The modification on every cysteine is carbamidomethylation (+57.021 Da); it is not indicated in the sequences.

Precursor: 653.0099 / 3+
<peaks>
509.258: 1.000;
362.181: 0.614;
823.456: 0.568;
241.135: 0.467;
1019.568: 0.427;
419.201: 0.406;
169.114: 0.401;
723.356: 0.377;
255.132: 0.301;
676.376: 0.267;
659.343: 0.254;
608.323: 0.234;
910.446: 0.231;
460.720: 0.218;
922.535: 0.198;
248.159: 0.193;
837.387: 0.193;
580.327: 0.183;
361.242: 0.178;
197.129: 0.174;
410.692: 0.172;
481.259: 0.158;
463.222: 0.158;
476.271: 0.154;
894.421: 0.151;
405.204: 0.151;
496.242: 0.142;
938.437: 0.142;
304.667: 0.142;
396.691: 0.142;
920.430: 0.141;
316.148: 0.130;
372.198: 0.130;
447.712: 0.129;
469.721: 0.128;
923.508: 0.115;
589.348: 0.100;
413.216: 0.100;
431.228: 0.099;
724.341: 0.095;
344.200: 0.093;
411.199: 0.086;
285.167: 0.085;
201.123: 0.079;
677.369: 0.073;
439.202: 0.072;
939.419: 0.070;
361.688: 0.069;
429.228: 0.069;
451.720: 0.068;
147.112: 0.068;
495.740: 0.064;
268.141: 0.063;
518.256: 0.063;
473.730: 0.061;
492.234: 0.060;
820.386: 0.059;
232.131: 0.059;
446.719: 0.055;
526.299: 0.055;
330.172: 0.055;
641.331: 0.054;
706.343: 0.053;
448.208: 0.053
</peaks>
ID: RQSHVDNTPVFSLDLTK (firm, 99%)
Modifications: none
Formula: C85H137N25O28
Calculated mass: 1956.0065 Da
Backbone bonds with an ion: 15 of 16
Source protein: Aminopeptidase (pepC, A0A0H2ZR44)
Protein positions: 41-57
Species: Streptococcus pneumoniae
Measured neutral mass: 1956.008 Da
Residues whose order the peaks leave open: R1-Q2
Interpreted peaks: y1 = 147.112, y2 = 248.159, y3 = 361.242, y4 = 476.271, y5 = 589.348, y6 = 676.376, y7 = 823.456, y8 = 922.535, y9 = 1019.568, b2 = 285.167, b3 = 372.198, b4 = 509.258, b4 2+ = 255.132, b5 = 608.323, b5 2+ = 304.667, b6 = 723.356, b6 2+ = 362.181, b7 = 837.387, b7 2+ = 419.201, b8 = 938.437, b8 2+ = 469.721, b9 2+ = 518.256, b11 2+ = 641.331, b2-NH3 = 268.141, b4-NH3 = 492.234, b7-NH3 2+ = 410.692, b8-H2O = 920.430, b8-H2O 2+ = 460.720, a3 = 344.200, a4 = 481.259, a5 = 580.327, a8 = 910.446, PV internal = 197.129, SL internal = 201.123, SLD internal = 316.148, PVFS internal = 431.228, FSLD internal = 463.222, PVFSLD internal = 659.343

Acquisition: Organisms in this study: Streptococcus pneumoniae TIGR4 and Streptococcus pneumoniae D39. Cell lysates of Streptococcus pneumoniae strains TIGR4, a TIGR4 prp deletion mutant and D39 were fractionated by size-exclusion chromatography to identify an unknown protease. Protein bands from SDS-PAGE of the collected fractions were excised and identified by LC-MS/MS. Filtered lysates separated on Superdex 75 SEC; fractions 4-5 concentrated (10 kDa cutoff), run on 12% SDS-PAGE, Coomassie-stained bands excised and trypsin-digested; LC-MS/MS on Q Exactive HF. The sample: strain: TIGR4; genotype: wild type; material: cell lysate; extract: size-exclusion fractions 4-5, >10 kDa, SDS-PAGE band. Digestion was done with trypsin. Data were collected on Q Exactive HF.